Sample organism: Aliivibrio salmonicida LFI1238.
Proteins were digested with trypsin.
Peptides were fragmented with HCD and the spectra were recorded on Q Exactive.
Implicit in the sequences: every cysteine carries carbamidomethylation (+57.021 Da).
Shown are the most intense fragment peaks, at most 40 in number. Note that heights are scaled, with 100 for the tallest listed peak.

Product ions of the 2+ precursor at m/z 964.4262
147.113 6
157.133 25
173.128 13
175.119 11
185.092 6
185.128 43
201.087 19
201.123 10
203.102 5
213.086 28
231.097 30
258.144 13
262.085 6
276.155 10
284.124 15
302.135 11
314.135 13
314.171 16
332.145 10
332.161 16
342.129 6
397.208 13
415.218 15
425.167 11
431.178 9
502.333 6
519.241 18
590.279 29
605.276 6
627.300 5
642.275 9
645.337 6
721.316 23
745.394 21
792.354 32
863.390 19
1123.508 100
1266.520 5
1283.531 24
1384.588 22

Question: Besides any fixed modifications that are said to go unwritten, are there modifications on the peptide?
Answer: No reportable modification.

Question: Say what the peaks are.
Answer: 147.113 -> y1+ +K, 276.155 -> y2+ +E, 519.241 -> y4+ +NE, 590.279 -> y5+ +A, 721.316 -> y6+ +M, 792.354 -> y7+ +A, 863.390 -> y8+ +A, 1123.508 -> y10+ +PY, 1283.531 -> y11+ +C, 642.275 -> y11++, 1384.588 -> y12+ +T, 185.128 -> b2+ +IA, 314.171 -> b3+ +E, 415.218 -> b4+ +T, 258.144 -> y2-H2O+, 1266.520 -> y11-NH3+, 397.208 -> b4-H2O+, 627.300 -> b6-H2O+, 157.133 -> a2+, 201.087 -> int AE, 203.102 -> int ET-CO, 213.086 -> int ET-H2O, 231.097 -> int ET, 262.085 -> int TC, 284.124 -> int AET-H2O, 302.135 -> int AET, 314.135 -> int TET-H2O, 332.145 -> int TET, 332.161 -> int PYA, 431.178 -> int AETE, 605.276 -> int PYAAMA

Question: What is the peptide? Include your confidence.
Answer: IAETETCPYAAMANEEK
ID confidence: 0.99

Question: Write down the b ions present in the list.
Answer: b2, b3 and b4.

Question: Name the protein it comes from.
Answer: GMP synthase [glutamine-hydrolyzing] (guaA, B6EGZ6), residues 149 to 165.